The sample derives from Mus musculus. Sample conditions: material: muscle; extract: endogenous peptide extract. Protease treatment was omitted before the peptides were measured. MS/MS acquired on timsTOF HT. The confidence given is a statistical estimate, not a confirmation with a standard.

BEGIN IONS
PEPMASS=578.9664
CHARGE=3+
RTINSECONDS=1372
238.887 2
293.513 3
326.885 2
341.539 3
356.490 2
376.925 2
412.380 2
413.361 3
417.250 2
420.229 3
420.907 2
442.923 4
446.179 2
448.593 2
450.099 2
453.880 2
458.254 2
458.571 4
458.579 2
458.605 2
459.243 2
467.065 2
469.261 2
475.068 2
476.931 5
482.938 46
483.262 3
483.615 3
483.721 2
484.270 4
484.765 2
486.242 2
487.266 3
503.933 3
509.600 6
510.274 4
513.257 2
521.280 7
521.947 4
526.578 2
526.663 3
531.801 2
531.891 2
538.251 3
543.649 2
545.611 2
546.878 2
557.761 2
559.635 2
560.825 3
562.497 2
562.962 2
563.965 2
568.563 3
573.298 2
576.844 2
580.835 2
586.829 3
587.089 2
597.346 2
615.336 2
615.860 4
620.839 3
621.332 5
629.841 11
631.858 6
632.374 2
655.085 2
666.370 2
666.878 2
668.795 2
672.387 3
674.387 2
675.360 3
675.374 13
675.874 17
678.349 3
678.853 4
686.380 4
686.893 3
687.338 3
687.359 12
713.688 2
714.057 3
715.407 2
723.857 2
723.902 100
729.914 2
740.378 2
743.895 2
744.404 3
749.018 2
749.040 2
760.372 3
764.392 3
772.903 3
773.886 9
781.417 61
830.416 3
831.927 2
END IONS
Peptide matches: {"(+42.01)-MDPSAALHRRPAGGSLG": 0.90}
Formula: C72H119N25O23S; Calculated mass: 1733.8631 Da; Share of listed intensity explained: 54%; Cleavages seen: 7 of 16; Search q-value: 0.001; Source protein: Ras-related protein Rab-12 (Rab12, P35283); Precursor neutral mass: 1733.877 Da; Residues the ladder does not order: L7-S15
Assignments: 482.938 -> y15+++, 521.280 -> y16+++, 560.825 -> y11++, 631.858 -> y13++, 666.370 -> y14-H2O++, 666.878 -> y14-H2O++ M+1, 675.374 -> y14++, 675.874 -> y14++ M+1, 723.902 -> y15++, 772.903 -> y16-NH3++, 773.886 -> b15++, 781.417 -> y16++, 830.416 -> b16++